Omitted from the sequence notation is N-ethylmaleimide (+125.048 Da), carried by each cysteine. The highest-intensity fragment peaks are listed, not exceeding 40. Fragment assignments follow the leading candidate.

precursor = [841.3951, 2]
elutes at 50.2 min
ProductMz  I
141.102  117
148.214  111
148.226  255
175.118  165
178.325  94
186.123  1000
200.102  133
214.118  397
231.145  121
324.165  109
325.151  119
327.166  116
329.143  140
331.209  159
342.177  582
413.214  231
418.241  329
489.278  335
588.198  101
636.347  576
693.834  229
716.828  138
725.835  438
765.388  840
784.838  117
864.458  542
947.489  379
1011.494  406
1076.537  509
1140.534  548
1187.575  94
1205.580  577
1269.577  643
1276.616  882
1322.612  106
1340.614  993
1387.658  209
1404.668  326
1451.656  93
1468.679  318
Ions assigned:
* 175.118 = y1
* 186.123 = a2
* 200.102 = internal QA
* 214.118 = b2
* 324.165 = b3-H2O
* 325.151 = b3-NH3
* 329.143 = internal QAE
* 331.209 = y3
* 342.177 = b3
* 413.214 = b4
* 418.241 = y4
* 489.278 = y5
* 636.347 = y6
* 725.835 = y13-H2O²⁺
* 765.388 = y7
* 864.458 = y8
* 947.489 = y9-CH4SO
* 1011.494 = y9
* 1076.537 = y10-CH4SO
* 1140.534 = y10
* 1205.580 = y11-CH4SO
* 1269.577 = y11
* 1276.616 = y12-CH4SO
* 1322.612 = y12-H2O
* 1340.614 = y12
* 1404.668 = y13-CH4SO
* 1451.656 = y13-NH3
* 1468.679 = y13
Assignment: NVQAEEM[+15.9949]VEFASGVR (0.99)
Mods: oxidation on M7; Molecular formula: C70H112N20O26S; Theoretical neutral mass: 1680.7777 Da; Bonds covered: 12 of 14; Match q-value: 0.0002; Observed mass: 1680.776 Da; Residues whose order the peaks leave open: N1-V2, G13-V14

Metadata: The study covers Yarrowia lipolytica and Rhodotorula toruloides. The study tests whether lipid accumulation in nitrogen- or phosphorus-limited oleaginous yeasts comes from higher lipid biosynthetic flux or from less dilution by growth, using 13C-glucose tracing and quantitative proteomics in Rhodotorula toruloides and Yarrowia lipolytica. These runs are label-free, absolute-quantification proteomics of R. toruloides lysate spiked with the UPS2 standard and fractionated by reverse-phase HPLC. Enzymatic digestion was performed using trypsin. MS2 fragmentation method: HCD.